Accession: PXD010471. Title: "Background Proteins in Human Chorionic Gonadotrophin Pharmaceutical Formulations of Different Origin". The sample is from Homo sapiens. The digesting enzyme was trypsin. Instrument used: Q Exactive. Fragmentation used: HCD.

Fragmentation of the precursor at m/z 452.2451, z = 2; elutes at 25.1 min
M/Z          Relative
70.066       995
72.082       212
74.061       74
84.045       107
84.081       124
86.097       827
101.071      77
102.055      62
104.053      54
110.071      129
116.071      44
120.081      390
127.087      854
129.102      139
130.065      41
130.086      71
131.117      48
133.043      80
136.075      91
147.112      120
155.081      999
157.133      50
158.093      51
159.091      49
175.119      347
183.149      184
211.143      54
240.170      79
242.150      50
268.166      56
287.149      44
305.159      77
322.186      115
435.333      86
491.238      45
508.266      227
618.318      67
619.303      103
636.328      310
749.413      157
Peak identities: y1 = 175.12 | y2 = 322.19 | y3 = 508.27 | y4 = 636.33 | y5 = 749.41 | b2 = 155.08 | b3 = 268.17 | y1-NH3 = 158.09 | y2-NH3 = 305.16 | y3-NH3 = 491.24 | y4-H2O = 618.32 | y4-NH3 = 619.30 | a2 = 127.09 | a3 = 240.17 | int(PI-CO) = 183.15 | int(PI) = 211.14 | int(IQ) = 242.15 | immonium P = 70.07 | immonium Q-NH3 = 84.05 | immonium L/I = 86.10 | immonium Q = 101.07 | immonium F = 120.08 | immonium W = 159.09
Candidates, best first:
1) GPIQWFR (confidence 99%)
Mass error: -0.7 ppm; Precursor neutral mass: 902.476 Da; Specificity: one end was not made by the enzyme; Order not shown by the fragments: G1-P2